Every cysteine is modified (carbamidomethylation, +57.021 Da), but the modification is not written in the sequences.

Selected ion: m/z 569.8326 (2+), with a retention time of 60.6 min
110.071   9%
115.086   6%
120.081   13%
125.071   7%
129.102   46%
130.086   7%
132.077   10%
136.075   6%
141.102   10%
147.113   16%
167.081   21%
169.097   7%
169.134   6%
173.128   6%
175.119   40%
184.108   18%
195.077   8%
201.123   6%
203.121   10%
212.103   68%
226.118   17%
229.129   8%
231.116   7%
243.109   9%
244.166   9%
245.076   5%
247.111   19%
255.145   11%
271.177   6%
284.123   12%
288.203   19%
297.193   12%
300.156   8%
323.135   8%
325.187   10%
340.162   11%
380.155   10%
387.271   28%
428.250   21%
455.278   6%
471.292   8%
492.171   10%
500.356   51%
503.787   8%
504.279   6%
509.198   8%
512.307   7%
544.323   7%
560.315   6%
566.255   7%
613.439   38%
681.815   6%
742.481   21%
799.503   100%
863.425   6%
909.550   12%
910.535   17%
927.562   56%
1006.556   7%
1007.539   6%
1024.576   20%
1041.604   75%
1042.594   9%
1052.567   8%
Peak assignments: y1 +R 175.119 | y2 +I 288.203 | y3 +V 387.271 | y4 +L 500.356 | y5 +I 613.439 | y6 +E 742.481 | y7 +G 799.503 | y8 +Q 927.562 | y9 +N 1041.604 | b2 +PN 212.103 | b3 +Q 340.162 | y2-17 271.177 | y8-18 909.550 | y8-17 910.535 | y8-18^2 455.278 | y9-17 1024.576 | b2-17 195.077 | b3-17 323.135 | b4-17 380.155 | b5-17 509.198 | a2 184.108 | int(NQ) 243.109 | int(GEI) 300.156
Hits:
  PNQGEILVIR (prob. 0.99)
Mods: none
Elemental formula: C50H87N15O15
Error: +0.0 ppm
Intensity explained: 60%
Bonds covered: 9 of 9
Protein match: Dynamin-2 (DNM2, P50570)
Measured neutral mass: 1137.651 Da

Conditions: The sample under study is from Homo sapiens. MS/MS fragmentation: HCD.